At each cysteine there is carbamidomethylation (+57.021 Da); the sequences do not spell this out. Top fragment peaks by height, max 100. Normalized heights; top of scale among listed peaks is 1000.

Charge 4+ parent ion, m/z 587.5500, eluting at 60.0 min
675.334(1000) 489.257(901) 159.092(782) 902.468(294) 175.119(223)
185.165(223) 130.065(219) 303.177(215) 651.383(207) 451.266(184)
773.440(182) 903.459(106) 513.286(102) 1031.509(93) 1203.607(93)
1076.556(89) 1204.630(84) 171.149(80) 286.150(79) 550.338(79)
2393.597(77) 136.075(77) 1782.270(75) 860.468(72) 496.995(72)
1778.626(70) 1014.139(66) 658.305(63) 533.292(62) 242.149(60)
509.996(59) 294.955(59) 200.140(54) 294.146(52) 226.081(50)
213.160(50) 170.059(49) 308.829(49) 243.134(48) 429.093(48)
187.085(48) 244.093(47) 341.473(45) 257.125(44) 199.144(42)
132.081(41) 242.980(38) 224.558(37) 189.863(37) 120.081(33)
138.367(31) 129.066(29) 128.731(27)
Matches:
1. VLYHFLSSQQLENIWWQR	90%
Calculated monoisotopic mass: 2346.1909 Da; Bond coverage: 11 of 17
Peak identities: 175.119 is y1, 303.177 is y2, 489.257 is y3, 675.334 is y4, 902.468 is y6, 1031.509 is y7, 213.160 is b2, 513.286 is b4, 773.440 is b6, 860.468 is b7, 1203.607 is b10, 286.150 is y2-NH3, 658.305 is y4-NH3, 185.165 is a2, 226.081 is int. EN-H2O, 242.149 is int. QL, 243.134 is int. LE, 244.093 is int. EN, 257.125 is int. QQ, 120.081 is imm(F), 136.075 is imm(Y), 159.092 is imm(W)

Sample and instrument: The material is from Homo sapiens. Proteins were subjected to digestion with trypsin. Fragmentation | HCD.